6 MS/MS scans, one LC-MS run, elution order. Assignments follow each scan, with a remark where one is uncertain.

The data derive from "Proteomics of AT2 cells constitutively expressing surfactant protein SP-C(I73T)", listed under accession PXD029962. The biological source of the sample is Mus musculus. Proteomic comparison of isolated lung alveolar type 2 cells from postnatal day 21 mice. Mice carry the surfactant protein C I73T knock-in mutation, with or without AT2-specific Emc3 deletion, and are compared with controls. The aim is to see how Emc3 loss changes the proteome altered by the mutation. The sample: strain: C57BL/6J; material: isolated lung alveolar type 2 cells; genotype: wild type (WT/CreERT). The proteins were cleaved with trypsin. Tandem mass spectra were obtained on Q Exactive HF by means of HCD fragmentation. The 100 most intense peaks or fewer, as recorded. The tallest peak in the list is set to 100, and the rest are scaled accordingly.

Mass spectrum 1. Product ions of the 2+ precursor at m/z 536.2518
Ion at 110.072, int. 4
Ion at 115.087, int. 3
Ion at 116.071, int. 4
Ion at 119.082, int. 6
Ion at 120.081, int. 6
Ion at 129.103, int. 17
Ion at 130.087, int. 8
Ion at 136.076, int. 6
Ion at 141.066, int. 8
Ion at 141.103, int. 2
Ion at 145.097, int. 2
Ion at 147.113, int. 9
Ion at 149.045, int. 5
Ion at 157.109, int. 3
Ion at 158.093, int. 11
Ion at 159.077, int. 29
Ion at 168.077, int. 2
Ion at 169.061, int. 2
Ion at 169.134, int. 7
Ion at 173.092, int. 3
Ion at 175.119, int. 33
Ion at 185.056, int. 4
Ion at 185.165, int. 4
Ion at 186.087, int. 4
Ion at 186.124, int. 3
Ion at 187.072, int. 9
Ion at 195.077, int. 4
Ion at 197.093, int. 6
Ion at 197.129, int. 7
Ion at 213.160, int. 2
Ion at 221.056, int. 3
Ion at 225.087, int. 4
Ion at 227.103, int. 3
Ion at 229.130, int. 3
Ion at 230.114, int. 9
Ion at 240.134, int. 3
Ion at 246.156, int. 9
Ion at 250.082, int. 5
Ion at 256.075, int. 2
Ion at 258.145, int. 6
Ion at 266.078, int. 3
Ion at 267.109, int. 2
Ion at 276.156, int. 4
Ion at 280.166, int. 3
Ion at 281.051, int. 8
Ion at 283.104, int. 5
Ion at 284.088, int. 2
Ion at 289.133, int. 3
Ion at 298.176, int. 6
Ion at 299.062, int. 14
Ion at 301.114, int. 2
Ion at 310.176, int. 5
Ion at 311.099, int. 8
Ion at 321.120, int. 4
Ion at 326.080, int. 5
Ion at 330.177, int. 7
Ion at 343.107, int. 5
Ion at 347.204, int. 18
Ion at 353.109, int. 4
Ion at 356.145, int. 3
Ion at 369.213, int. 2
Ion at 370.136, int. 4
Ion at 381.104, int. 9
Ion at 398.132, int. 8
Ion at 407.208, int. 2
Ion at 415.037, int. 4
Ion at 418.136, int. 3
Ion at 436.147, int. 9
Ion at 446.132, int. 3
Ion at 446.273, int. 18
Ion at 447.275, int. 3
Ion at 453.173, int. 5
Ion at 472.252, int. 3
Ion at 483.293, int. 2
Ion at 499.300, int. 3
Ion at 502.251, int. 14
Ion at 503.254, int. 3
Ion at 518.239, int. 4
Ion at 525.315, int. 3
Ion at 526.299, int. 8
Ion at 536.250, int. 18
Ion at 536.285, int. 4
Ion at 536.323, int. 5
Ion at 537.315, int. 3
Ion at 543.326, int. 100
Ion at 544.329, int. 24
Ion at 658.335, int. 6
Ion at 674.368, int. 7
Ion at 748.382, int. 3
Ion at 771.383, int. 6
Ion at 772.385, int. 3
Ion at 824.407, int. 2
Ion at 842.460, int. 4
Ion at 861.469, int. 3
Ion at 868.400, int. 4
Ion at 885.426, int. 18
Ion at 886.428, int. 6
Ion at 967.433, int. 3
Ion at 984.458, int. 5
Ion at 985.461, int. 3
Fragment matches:
| m/z | ion |
|---|---|
| 145.097 | internal TA-CO |
| 157.109 | y1-H2O |
| 158.093 | y1-NH3 |
| 159.077 | a2 |
| 169.061 | b2-H2O |
| 169.134 | internal PV-CO |
| 173.092 | internal TA |
| 175.119 | y1 |
| 186.087 | internal AN |
| 187.072 | b2 |
| 197.129 | internal PV |
| 229.130 | y2-NH3 |
| 246.156 | y2 |
| 280.166 | internal PVT-H2O |
| 283.104 | b3-H2O |
| 284.088 | b3-NH3 |
| 298.176 | internal PVT |
| 301.114 | b3 |
| 330.177 | y3-NH3 |
| 343.107 | internal NN[Ammonia-loss]M |
| 347.204 | y3 |
| 369.213 | internal PVTA |
| 370.136 | a4 |
| 381.104 | b4-NH3 |
| 398.132 | b4 |
| 446.273 | y4 |
| 447.275 | y4 M+1 |
| 525.315 | y5-H2O |
| 526.299 | y5-NH3 |
| 536.250 | precursor^2 |
| 543.326 | y5 |
| 544.329 | y5 M+1 |
| 674.368 | y6 |
| 771.383 | y7 |
| 772.385 | y7 M+1 |
| 868.400 | y8-NH3 |
| 885.426 | y8 |
| 886.428 | y8 M+1 |
Suggested sequence: DANN[Ammonia-loss]MPVTAR
Probability correct: 45%
Not ruled out: DAN[Ammonia-loss]NMPVTAR, probability 30%
The peaks do not settle the modification site.

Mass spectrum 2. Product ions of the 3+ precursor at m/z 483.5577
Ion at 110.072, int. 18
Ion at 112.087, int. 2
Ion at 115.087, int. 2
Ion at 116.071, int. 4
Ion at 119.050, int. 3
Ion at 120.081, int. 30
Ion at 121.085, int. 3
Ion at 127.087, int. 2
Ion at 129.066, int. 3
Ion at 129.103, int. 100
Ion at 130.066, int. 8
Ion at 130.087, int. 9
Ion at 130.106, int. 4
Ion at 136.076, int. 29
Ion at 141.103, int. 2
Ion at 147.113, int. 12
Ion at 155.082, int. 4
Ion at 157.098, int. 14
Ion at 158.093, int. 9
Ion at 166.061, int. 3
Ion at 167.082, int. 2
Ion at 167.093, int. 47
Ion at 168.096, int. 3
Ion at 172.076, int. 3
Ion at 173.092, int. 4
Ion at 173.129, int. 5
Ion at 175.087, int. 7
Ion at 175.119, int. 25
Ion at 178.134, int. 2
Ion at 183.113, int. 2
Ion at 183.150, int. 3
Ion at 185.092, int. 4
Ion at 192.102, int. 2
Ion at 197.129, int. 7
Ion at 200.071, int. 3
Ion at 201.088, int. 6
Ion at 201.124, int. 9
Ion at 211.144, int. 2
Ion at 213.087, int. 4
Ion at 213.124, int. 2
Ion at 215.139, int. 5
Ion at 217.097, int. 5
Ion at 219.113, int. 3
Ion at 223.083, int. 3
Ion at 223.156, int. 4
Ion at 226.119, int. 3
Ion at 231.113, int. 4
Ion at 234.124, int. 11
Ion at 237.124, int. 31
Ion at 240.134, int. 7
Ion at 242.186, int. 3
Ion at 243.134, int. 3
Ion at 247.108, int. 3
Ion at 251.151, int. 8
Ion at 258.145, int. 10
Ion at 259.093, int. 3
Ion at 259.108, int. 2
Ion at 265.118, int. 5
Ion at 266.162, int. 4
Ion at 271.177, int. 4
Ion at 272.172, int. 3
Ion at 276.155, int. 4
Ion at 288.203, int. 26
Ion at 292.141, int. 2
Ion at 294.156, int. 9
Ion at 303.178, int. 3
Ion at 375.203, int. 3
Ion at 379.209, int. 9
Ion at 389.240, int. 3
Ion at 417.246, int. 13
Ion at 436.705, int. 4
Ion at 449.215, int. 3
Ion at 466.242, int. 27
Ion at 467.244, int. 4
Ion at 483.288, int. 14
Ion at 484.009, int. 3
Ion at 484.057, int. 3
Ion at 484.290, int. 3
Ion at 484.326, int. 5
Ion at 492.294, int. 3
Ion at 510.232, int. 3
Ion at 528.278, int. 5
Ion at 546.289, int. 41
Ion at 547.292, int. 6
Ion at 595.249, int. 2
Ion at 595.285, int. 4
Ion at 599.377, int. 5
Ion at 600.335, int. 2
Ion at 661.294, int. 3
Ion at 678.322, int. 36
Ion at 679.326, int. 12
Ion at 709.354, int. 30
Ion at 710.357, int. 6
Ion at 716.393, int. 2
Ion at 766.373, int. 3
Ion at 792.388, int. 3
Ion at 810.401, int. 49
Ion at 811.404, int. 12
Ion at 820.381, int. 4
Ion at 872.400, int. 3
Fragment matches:
| m/z | ion |
|---|---|
| 110.072 | Imm-H |
| 112.087 | Imm-R-NH3 |
| 120.081 | Imm-F |
| 121.085 | Imm-F M+1 |
| 136.076 | Imm-Y |
| 158.093 | y1-NH3 |
| 175.119 | y1 |
| 234.124 | a2 |
| 303.178 | y3 |
| 436.705 | y7^2 |
| 449.215 | y4-NH3 |
| 466.242 | y4 |
| 467.244 | y4 M+1 |
| 510.232 | internal TDVH[Carbamidomethyl] |
| 661.294 | y6-NH3 |
| 678.322 | y6 |
| 679.326 | y6 M+1 |
| 872.400 | y7 |
Suggested sequence: NFTDVH[Carbamidomethyl]PDYGAR
Probability correct: 90%

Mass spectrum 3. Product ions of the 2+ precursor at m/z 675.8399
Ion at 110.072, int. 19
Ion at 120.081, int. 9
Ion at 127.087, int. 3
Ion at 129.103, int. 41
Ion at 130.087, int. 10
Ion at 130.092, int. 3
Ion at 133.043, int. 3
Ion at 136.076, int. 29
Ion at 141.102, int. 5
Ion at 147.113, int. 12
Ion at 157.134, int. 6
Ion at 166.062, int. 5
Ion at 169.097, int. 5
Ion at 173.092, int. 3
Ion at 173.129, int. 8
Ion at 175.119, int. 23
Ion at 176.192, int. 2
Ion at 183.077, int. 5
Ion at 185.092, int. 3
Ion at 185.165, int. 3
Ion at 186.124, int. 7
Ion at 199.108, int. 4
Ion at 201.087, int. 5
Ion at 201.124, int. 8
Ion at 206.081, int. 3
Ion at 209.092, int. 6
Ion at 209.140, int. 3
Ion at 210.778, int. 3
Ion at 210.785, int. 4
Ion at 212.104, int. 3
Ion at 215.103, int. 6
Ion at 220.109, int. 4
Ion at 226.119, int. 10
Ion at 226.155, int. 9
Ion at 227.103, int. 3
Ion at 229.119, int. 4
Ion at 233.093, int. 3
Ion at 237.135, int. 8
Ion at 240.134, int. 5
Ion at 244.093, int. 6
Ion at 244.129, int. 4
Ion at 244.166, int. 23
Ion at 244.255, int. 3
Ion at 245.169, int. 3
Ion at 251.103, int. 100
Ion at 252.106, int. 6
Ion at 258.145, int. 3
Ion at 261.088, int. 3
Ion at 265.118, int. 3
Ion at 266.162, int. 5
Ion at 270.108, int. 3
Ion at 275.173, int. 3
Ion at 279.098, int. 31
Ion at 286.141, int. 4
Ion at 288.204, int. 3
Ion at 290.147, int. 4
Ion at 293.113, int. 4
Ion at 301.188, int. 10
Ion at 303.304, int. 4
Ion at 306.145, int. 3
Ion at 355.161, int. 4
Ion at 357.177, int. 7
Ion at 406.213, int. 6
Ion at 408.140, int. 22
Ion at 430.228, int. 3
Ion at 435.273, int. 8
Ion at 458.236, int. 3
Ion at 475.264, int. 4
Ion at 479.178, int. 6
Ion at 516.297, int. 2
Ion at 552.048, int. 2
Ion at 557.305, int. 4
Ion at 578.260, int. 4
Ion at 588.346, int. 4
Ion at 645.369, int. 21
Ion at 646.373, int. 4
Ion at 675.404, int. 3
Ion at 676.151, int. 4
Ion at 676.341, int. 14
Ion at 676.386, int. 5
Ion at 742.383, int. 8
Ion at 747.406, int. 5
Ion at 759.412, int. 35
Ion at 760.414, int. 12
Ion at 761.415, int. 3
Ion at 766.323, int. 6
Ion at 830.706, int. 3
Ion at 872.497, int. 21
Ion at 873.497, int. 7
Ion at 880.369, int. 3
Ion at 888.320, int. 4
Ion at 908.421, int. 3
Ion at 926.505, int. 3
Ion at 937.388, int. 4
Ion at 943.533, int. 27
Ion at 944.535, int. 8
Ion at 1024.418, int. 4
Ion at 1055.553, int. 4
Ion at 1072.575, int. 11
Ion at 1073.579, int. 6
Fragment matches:
| m/z | ion |
|---|---|
| 136.076 | Imm-Y |
| 173.092 | internal EA-CO |
| 175.119 | y1 |
| 183.077 | internal EA-H2O |
| 201.087 | internal EA |
| 251.103 | a2 |
| 252.106 | a2 M+1 |
| 261.088 | b2-H2O |
| 265.118 | internal YE-CO |
| 279.098 | b2 |
| 290.147 | y2 |
| 293.113 | internal YE |
| 408.140 | b3 |
| 458.236 | y3-NH3 |
| 475.264 | y3 |
| 479.178 | b4 |
| 588.346 | y4 |
| 645.369 | y5 |
| 646.373 | y5 M+1 |
| 742.383 | y6-NH3 |
| 759.412 | y6 |
| 760.414 | y6 M+1 |
| 761.415 | y6 M+2 |
| 872.497 | y7 |
| 873.497 | y7 M+1 |
| 926.505 | y8-NH3 |
| 943.533 | y8 |
| 944.535 | y8 M+1 |
| 1055.553 | y9-NH3 |
| 1072.575 | y9 |
| 1073.579 | y9 M+1 |
Suggested sequence: DYEALNGLK[Carbamidomethyl]DR
Probability correct: 75%

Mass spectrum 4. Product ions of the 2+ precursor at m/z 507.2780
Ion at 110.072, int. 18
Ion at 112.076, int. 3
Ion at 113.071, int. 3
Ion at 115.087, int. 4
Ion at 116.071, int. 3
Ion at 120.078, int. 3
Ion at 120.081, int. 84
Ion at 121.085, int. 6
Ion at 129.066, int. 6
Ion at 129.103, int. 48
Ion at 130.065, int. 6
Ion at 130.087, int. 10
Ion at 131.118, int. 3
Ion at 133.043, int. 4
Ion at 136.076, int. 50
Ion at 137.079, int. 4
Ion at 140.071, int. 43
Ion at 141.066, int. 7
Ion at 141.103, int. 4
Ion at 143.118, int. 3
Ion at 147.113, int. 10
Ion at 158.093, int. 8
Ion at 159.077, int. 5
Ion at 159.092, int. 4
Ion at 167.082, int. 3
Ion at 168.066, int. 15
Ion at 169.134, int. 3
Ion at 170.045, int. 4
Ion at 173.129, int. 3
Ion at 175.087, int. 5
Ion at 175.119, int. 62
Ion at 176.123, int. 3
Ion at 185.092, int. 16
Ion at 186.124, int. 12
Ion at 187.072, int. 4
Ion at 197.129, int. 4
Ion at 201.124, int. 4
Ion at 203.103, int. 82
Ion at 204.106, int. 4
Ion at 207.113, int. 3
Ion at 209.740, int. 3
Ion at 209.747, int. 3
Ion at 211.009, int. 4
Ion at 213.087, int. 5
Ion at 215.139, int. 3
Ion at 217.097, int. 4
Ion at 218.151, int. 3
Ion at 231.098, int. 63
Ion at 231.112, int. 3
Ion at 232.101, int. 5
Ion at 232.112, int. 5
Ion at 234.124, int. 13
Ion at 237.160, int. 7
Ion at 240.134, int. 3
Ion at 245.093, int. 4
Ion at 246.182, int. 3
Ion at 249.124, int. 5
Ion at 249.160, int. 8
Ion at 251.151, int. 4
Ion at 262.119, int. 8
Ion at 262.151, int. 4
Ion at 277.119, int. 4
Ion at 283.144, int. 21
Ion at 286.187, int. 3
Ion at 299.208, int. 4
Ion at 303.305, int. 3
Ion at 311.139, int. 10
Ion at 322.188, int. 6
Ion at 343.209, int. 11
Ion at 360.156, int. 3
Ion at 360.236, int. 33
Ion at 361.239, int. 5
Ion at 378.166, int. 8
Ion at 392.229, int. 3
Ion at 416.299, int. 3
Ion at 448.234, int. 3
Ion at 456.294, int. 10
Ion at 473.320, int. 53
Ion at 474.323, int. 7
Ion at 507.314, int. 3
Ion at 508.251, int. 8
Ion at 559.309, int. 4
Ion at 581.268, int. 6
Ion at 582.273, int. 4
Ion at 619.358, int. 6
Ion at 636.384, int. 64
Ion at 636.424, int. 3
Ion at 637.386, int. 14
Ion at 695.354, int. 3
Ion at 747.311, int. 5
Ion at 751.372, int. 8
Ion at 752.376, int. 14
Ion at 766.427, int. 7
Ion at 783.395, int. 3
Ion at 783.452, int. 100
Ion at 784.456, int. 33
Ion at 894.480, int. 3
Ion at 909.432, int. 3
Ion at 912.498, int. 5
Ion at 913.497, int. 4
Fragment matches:
| m/z | ion |
|---|---|
| 120.081 | Imm-F |
| 121.085 | Imm-F M+1 |
| 136.076 | Imm-Y |
| 137.079 | Imm-Y M+1 |
| 158.093 | y1-NH3 |
| 175.119 | y1 |
| 176.123 | y1 M+1 |
| 186.124 | internal GK |
| 203.103 | a2 |
| 204.106 | a2 M+1 |
| 213.087 | b2-H2O |
| 231.098 | b2 |
| 232.101 | b2 M+1 |
| 249.124 | internal EF-CO |
| 277.119 | internal EF |
| 283.144 | internal FY-CO |
| 286.187 | y2-NH3 |
| 299.208 | internal LGK |
| 311.139 | internal FY |
| 343.209 | y3-NH3 |
| 360.156 | b3-H2O |
| 360.236 | y3 |
| 361.239 | y3 M+1 |
| 378.166 | b3 |
| 392.229 | y6^2 |
| 448.234 | y7-NH3^2 |
| 456.294 | y4-NH3 |
| 473.320 | y4 |
| 474.323 | y4 M+1 |
| 619.358 | y5-NH3 |
| 636.384 | y5 |
| 637.386 | y5 M+1 |
| 766.427 | y6-NH3 |
| 783.452 | y6 |
| 784.456 | y6 M+1 |
| 894.480 | y7-H2O |
| 912.498 | y7 |
| 913.497 | y7 M+1 |
Suggested sequence: TEFYLGKR
Probability correct: 99%

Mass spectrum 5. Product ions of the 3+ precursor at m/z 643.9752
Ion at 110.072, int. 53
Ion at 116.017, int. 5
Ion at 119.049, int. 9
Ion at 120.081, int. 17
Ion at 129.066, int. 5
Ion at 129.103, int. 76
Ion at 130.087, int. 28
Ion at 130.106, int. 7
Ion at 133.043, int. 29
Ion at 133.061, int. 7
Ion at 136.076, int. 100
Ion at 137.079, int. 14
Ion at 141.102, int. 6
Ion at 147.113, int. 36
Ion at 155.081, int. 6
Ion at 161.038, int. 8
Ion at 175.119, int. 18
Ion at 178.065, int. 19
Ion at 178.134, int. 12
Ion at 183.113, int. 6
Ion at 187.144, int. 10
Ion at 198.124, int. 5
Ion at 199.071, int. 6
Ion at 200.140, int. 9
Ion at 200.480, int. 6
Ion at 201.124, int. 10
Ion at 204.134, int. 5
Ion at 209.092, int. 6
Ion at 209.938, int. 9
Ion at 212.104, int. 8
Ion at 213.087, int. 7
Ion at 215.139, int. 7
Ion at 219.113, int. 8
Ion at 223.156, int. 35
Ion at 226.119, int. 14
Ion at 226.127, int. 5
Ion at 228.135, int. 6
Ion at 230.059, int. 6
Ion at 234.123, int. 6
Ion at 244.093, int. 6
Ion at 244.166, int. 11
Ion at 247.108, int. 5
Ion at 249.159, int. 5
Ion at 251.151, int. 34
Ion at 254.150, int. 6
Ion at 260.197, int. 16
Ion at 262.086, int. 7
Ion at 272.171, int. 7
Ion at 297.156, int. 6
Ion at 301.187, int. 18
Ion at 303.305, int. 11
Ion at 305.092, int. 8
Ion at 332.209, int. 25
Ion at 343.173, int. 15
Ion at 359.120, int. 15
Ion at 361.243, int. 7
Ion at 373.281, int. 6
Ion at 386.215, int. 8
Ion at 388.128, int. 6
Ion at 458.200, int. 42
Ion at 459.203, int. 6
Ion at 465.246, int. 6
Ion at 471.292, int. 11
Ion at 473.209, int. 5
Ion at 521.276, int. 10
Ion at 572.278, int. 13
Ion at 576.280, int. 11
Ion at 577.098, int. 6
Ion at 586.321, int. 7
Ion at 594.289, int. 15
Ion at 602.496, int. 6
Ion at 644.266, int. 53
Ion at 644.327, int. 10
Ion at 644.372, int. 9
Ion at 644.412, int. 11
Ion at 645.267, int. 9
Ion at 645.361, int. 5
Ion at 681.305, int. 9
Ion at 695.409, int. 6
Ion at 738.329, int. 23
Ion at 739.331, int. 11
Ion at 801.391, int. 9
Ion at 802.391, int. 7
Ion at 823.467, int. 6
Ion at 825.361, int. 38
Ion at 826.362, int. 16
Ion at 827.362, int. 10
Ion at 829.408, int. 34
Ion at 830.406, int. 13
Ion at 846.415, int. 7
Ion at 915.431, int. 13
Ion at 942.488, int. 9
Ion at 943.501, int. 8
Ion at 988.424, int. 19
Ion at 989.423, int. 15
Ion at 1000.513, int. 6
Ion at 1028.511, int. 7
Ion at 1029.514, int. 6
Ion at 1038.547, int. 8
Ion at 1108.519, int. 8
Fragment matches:
| m/z | ion |
|---|---|
| 129.103 | y1-H2O |
| 130.087 | y1-NH3 |
| 130.106 | y1-H2O M+1 |
| 133.043 | Imm-C(cam) |
| 136.076 | Imm-Y |
| 137.079 | Imm-Y M+1 |
| 147.113 | y1 |
| 183.113 | b2-NH3 |
| 200.140 | b2 |
| 244.093 | internal N[Deamidated]GA |
| 254.150 | b3-NH3 |
| 260.197 | y2 |
| 305.092 | internal SGC[Carbamidomethyl] |
| 359.120 | internal N[Deamidated]GAD |
| 361.243 | y3 |
| 471.292 | b5 |
| 521.276 | y4 |
| 586.321 | b6 |
| 681.305 | y5 |
| 738.329 | y6 |
| 739.331 | y6 M+1 |
| 825.361 | y7 |
| 826.362 | y7 M+1 |
| 827.362 | y7 M+2 |
| 829.408 | b9 |
| 830.406 | b9 M+1 |
| 942.488 | b10 |
| 988.424 | y8 |
| 989.423 | y8 M+1 |
Suggested sequence: AKASLN[Deamidated]GADIYSGC[Carbamidomethyl]C[Carbamidomethyl]TLK
Probability correct: 98%

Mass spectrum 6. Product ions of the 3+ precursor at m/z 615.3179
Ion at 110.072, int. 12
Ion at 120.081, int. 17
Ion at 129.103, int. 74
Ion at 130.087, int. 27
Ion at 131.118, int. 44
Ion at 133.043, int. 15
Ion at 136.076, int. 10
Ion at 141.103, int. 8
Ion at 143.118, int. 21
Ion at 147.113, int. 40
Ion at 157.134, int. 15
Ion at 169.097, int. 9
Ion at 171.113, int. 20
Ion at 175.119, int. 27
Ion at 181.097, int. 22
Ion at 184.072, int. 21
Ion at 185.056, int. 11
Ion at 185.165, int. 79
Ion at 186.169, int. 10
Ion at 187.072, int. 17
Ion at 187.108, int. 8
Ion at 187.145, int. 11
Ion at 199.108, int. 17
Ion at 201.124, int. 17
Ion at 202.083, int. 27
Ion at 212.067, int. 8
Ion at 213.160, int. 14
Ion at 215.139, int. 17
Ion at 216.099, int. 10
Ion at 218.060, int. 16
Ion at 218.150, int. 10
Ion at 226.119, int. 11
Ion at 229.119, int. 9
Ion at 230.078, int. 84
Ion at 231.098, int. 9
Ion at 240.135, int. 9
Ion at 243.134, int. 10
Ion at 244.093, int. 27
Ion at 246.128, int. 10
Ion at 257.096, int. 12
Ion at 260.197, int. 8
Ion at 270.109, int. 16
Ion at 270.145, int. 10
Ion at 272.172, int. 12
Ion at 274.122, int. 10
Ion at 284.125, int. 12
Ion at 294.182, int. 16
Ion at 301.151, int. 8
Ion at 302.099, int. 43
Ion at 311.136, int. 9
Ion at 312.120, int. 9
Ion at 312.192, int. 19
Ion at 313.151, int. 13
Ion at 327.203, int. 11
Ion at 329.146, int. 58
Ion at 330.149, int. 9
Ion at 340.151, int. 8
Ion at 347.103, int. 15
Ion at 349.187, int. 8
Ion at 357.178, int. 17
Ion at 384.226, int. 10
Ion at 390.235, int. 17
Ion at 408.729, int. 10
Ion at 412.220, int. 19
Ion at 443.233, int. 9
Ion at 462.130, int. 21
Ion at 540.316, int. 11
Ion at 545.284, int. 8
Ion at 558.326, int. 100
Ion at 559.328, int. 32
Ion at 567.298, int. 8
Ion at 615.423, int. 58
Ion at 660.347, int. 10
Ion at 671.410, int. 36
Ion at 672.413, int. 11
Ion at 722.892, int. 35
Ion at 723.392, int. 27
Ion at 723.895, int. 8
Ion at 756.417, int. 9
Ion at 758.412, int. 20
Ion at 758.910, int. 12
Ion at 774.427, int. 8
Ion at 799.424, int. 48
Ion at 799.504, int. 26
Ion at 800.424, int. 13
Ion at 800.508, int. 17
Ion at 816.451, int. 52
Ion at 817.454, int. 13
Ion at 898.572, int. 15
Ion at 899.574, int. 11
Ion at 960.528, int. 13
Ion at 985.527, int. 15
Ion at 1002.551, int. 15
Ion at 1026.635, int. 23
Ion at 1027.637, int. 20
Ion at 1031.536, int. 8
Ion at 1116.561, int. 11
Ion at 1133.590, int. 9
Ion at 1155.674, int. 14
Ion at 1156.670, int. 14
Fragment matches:
| m/z | ion |
|---|---|
| 136.076 | Imm-Y |
| 175.119 | y1 |
| 202.083 | a2 |
| 212.067 | b2-H2O |
| 230.078 | b2 |
| 270.145 | internal APT |
| 272.172 | y2 |
| 294.182 | internal PTL-H2O |
| 301.151 | a3 |
| 311.136 | b3-H2O |
| 312.120 | b3-NH3 |
| 312.192 | internal PTL |
| 329.146 | b3 |
| 330.149 | b3 M+1 |
| 408.729 | y6^2 |
| 412.220 | internal SVPQ |
| 443.233 | internal PTLM |
| 545.284 | internal PQYR |
| 567.298 | y9^2 |
| 722.892 | y12^2 |
| 723.392 | y12^2 M+1 |
| 723.895 | y12^2 M+2 |
| 758.412 | y13^2 |
| 758.910 | y13^2 M+1 |
| 799.424 | y6-NH3 |
| 800.424 | y6-NH3 M+1 |
| 816.451 | y6 |
| 817.454 | y6 M+1 |
| 985.527 | y8-NH3 |
| 1002.551 | y8 |
| 1116.561 | y9-NH3 |
| 1133.590 | y9 |
Suggested sequence: NDVAPTLMSVPQYRPR
Probability correct: 90%